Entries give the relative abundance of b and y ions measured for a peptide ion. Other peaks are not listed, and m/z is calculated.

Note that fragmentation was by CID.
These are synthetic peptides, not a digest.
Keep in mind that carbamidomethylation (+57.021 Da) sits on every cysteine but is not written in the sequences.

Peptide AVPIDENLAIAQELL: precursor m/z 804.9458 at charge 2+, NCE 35
245.186 1 y2
268.166 1 b3
374.229 5 y3
381.250 3 b4
496.277 1 b5
502.287 10 y4
573.324 55 y5
625.319 5 b6
686.408 21 y6
739.362 29 b7
757.445 14 y7
852.446 15 b8
870.529 4 y8
923.483 24 b9
984.572 6 y9
1036.567 100 b10
1107.604 23 b11
1113.615 2 y10
1228.642 11 y11
1235.663 8 b12
1341.726 1 y12
1364.706 12 b13
1438.779 1 y13
1477.790 1 b14
1537.847 1 y14

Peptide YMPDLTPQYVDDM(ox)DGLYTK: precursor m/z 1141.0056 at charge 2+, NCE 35
392.164 1 b3
411.224 2 y3
507.191 2 b4
524.308 1 y4
537.226 1 y9^2
581.329 6 y5
586.761 1 y10^2
620.275 3 b5
668.292 1 y11^2
696.356 2 y6
721.323 14 b6
732.322 1 y12^2
780.848 6 y13^2
818.375 1 b7
831.372 3 y14^2
843.392 5 y7
945.427 1 y16^2
946.434 3 b8
958.419 7 y8
993.954 100 y17^2
1059.474 3 y18^2
1073.446 11 y9
1109.497 5 b9
1172.514 7 y10
1208.566 4 b10
1323.593 2 b11
1335.577 6 y11
1438.620 2 b12
1463.636 2 y12
1560.689 82 y13
1585.655 1 b13
1661.736 13 y14
1700.682 2 b14
1757.703 1 b15
1774.820 2 y15
1870.787 1 b16
1889.847 1 y16
1986.900 2 y17

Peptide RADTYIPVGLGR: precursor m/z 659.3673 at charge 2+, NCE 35
228.146 5 b2
232.140 1 y2
299.687 1 y6^2
343.172 51 b3
345.224 1 y3
402.246 4 y4
409.214 1 b7^2
444.220 4 b4
501.314 1 y5
572.311 1 b11^2
581.317 11 y11^2
598.367 22 y6
607.283 5 b5
711.451 5 y7
720.367 33 b6
817.420 2 b7
874.515 10 y8
916.489 11 b8
973.510 7 b9
975.562 100 y9
1086.594 4 b10
1090.589 8 y10
1143.616 9 b11
1161.626 11 y11